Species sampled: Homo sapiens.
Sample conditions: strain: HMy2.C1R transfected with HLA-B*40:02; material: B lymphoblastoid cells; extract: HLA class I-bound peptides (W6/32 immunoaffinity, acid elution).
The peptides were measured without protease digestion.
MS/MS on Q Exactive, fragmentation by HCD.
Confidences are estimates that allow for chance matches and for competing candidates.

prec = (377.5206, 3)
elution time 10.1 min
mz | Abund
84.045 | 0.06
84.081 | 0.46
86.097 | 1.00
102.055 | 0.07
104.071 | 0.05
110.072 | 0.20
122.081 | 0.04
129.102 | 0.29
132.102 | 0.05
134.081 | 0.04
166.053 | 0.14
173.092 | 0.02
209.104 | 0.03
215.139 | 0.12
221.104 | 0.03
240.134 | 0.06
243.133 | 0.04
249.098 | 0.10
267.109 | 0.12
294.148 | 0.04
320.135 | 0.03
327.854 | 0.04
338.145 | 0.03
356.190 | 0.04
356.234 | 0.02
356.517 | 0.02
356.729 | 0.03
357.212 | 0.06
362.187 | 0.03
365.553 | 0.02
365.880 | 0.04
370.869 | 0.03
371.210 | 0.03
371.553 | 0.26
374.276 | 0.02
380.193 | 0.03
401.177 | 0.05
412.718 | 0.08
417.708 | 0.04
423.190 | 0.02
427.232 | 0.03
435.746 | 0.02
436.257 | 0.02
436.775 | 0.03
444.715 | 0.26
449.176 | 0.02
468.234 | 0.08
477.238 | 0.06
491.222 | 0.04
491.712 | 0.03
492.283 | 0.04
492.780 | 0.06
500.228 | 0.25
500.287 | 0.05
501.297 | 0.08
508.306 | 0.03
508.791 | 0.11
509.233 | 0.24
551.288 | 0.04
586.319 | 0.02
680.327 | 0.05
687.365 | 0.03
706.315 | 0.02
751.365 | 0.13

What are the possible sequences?
* IEHAEKEKM(ox) (confidence 99%)

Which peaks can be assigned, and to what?
166.053 y1+, 294.148 y2+, 423.190 y3+, 551.288 y4+, 680.327 y5+, 751.365 y6+, 444.715 y7++, 509.233 y8++, 243.133 b2+, 380.193 b3+, 687.365 y6-CH4SO+, 412.718 y7-CH4SO++, 477.238 y8-CH4SO++, 500.228 y8-H2O++, 215.139 a2+, 356.190 prec-CH4SO+++, 209.104 int(HA), 249.098 int(EH-H2O), 267.109 int(EH), 320.135 int(EHA-H2O), 338.145 int(EHA), 84.045 E-H2O immonium, 84.081 K-NH3 immonium, 86.097 L/I immonium, 102.055 E immonium, 110.072 H immonium

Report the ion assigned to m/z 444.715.
The signal at m/z 444.715 corresponds to y7++, namely the last 7 residues (HAEKEKM), charge 2+.

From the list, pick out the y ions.
y1, y2, y3, y4, y5, y6, y7 and y8.